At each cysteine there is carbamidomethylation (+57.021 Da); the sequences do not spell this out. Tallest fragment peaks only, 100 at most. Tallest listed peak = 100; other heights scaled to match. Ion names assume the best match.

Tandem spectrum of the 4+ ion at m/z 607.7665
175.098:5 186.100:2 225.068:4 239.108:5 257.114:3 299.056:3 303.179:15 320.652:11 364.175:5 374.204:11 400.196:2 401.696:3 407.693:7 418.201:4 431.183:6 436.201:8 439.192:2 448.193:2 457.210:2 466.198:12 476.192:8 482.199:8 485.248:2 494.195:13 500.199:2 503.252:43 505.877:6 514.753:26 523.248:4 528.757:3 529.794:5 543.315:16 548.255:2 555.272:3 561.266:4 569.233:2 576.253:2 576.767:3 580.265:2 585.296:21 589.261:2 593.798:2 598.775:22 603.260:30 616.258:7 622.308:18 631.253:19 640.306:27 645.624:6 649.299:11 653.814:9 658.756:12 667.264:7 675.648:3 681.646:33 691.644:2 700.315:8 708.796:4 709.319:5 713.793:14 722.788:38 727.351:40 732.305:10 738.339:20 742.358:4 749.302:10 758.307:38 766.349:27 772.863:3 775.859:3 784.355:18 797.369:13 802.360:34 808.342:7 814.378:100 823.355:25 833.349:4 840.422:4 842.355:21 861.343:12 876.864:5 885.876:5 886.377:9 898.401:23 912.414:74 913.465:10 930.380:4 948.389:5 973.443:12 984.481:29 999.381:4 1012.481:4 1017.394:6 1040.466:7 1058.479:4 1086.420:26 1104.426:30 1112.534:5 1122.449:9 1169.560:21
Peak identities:
y7	814.378
y4	503.252
y6	727.351
b15(2+)	758.307
b14(2+)	722.788
b11-H2O	1104.426
parent-H2O(4+)	603.260
y9	984.481
y5	640.306
y11(2+)	585.296
b17-H2O(2+)	842.355
y11	1169.560
b6	631.253
y15(2+)	784.355
y5-H2O	622.308
b14-H2O(2+)	713.793
y7-NH3	797.369
b5	494.195
b8	861.343
b13(2+)	658.756
y8	913.465
b15-H2O(2+)	749.302
b7	732.305
y12(2+)	653.814
b11	1122.449
b18-NH3(2+)	886.377
b5-H2O	476.192
b14(3+)	482.199
y7(2+)	407.693
b10-H2O	1017.394
y18(3+)	645.624
b15(3+)	505.877
b8(2+)	431.183
b18-H2O(2+)	885.876
y10	1112.534
b9	948.389
y6(2+)	364.175
b9-H2O	930.380
a8	833.349
y15(3+)	523.248
y11-NH3(2+)	576.767
y15-NH3(2+)	775.859
y10-NH3(2+)	548.255
y4-H2O	485.248
Best hit: (pyro)-QSGTHHTESSSHGQAVSSHEQAR
Estimated probability: 0.99
Close rivals: -
Bond coverage: 14 of 22 | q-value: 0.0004 | Source protein: Filaggrin (FLG, P20930) | Residues: 1328-1350 | Species: Homo sapiens | Residues the ladder does not order: Q1-H5, E20-R23

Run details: Derived from Homo sapiens. Recorded for this sample: material: skin tissue, formalin-fixed paraffin-embedded, laser-capture microdissected; clinical group: normal skin. Protease used: trypsin. Spectra from LTQ Orbitrap.